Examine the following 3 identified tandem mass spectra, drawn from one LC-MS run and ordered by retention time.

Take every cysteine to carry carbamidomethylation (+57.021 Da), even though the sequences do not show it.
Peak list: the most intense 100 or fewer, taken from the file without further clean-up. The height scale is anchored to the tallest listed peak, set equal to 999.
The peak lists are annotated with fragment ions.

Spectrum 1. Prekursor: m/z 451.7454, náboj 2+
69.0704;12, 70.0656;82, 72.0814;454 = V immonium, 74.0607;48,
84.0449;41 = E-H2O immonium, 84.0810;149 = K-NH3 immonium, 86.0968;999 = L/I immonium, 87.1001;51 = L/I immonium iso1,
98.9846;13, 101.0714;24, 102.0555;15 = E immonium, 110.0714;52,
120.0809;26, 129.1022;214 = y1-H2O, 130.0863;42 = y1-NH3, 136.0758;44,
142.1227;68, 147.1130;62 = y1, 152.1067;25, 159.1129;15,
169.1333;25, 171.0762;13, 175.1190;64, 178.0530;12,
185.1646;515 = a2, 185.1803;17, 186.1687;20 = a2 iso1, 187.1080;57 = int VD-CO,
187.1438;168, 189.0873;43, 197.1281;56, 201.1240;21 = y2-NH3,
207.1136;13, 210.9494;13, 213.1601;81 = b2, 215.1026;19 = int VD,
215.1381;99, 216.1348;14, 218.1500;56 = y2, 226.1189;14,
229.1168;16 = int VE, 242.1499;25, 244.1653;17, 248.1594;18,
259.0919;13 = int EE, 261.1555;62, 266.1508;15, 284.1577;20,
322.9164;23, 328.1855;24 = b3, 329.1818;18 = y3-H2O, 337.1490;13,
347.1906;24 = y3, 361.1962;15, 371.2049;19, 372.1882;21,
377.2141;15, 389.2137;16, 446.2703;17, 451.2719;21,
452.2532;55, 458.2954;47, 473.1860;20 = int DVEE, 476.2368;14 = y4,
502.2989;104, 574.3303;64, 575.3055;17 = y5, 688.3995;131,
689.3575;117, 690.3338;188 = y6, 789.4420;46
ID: LVDVEEAK
Confidence: very likely, 85%
Intensity explained: 63%
Measured neutral mass: 901.476 Da

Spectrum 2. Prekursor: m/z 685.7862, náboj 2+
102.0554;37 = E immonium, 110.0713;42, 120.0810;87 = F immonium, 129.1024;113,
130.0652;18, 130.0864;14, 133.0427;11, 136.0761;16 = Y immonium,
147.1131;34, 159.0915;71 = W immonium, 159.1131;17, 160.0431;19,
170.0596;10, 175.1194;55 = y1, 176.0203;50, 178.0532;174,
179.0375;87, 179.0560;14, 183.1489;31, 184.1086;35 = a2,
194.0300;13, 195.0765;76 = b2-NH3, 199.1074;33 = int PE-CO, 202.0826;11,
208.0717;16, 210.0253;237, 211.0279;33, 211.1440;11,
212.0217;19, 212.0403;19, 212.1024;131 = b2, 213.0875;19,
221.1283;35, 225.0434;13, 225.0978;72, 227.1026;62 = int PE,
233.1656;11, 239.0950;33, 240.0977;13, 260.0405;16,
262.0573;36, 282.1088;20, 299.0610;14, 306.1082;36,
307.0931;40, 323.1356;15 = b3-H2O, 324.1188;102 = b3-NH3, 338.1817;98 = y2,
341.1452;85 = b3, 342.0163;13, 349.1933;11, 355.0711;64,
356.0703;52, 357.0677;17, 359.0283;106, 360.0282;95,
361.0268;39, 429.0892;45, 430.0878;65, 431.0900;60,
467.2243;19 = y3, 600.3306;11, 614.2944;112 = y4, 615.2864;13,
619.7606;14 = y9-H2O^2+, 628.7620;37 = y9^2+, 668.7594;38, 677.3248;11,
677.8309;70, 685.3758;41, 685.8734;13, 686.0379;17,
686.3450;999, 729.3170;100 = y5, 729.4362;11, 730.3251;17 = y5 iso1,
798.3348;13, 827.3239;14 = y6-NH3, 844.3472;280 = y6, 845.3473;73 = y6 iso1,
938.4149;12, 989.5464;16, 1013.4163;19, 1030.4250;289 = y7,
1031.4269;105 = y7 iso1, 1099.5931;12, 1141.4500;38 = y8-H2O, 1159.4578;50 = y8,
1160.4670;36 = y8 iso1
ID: NPEWN(deam)DFEYR
Confidence: near certain, 99%
Intensity explained: 39%
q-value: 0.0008
Measured neutral mass: 1369.558 Da

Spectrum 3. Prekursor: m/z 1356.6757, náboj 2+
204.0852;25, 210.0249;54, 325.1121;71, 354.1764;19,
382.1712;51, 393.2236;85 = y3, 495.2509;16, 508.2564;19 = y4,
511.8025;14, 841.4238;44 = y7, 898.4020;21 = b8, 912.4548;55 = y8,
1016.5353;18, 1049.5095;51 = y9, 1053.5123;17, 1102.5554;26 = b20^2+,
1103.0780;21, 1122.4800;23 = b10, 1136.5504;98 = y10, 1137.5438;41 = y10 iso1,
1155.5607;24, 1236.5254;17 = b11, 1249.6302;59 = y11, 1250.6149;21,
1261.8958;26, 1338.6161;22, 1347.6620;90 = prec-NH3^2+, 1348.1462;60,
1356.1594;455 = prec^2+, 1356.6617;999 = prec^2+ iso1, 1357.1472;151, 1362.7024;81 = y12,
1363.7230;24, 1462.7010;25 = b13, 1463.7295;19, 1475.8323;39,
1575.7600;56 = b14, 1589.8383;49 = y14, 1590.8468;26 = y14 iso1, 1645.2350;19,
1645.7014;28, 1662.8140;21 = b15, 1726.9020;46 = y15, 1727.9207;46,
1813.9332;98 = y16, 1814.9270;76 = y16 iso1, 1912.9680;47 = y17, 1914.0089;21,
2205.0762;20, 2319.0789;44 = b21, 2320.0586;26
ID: SGYEAYQVSHNLLLSHAYAVDAFR at M+1
Confidence: near certain, 99%
Intensity explained: 76%
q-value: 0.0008
Measured neutral mass: 2711.337 Da (M+1 peak)

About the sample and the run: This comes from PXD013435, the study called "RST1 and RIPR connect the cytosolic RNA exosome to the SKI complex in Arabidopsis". Biological source: Arabidopsis thaliana. Co-immunoprecipitation proteomics in Arabidopsis flower buds to identify partners of the cytosolic RNA exosome. GFP-tagged RST1, RIPR, RRP41, RRP45B/CER7 and RRP45A were used as baits, compared with control IPs (wild type or free GFP with anti-GFP antibodies, and anti-HA IPs). Recorded for this sample: strain: Col-0; material: flower buds. The protease used was trypsin. Which instrument? Q Exactive.